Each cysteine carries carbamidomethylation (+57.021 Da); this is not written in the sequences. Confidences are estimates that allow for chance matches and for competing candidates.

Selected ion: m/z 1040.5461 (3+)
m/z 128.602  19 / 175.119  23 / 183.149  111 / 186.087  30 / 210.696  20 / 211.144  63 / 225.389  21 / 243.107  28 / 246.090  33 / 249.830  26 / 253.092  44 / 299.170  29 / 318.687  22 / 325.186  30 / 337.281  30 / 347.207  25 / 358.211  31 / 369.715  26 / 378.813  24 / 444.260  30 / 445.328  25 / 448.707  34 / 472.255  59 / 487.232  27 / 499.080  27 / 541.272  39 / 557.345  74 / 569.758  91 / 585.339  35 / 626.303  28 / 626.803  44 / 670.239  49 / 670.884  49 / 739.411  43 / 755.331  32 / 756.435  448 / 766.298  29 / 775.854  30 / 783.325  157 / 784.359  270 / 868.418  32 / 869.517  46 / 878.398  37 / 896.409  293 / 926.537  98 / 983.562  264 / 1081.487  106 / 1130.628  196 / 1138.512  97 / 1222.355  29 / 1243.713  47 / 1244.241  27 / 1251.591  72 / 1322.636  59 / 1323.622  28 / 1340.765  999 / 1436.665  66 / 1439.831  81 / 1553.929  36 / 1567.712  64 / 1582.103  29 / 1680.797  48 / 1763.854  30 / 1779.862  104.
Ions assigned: y1 at 175.119, internal PL-CO at 183.149, internal GQ at 186.087, internal PL at 211.144, internal GQG at 243.107, internal NM at 246.090, b2 at 253.092, internal IGQ at 299.170, internal GGIP at 325.186, internal PLF at 358.211, y8-H2O++ at 369.715, b8++ at 448.707, internal PLFGG at 472.255, b11++ at 569.758, internal PLFGGI at 585.339, b12++ at 626.303, b6 at 670.239, y14++ at 670.884, y8-NH3 at 739.411, a7 at 755.331, y8 at 756.435, b7-NH3 at 766.298, b15-NH3++ at 775.854, b7 at 783.325, b15++ at 784.359, a8 at 868.418, y9 at 869.517, b8-H2O at 878.398, b8 at 896.409, y10 at 926.537, y11 at 983.562, b10 at 1081.487, y12 at 1130.628, b11 at 1138.512, y13 at 1243.713, b12 at 1251.591, b13 at 1322.636, y14 at 1340.765, b14 at 1436.665, y15 at 1439.831, b15 at 1567.712, b16 at 1680.797, b17 at 1779.862
Candidate: HDSNSELIGQGLANMLVPLFGGIPATGAIAR
Est. probability: 99%
Modified residues: none; Chemical formula: C137H223N39O42S; Error: -2.2 ppm; Bonds covered: 19 of 30; Precursor neutral mass: 3118.616 Da; Order taken from the database: H1-D2, S3-E6, G9-Q10, P24-A30

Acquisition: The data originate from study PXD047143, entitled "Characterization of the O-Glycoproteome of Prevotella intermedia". Derived from Prevotella intermedia ATCC 25611 = DSM 20706. The sample: strain: ATCC 25611. Digestion: trypsin. Instrument | Orbitrap Fusion Lumos.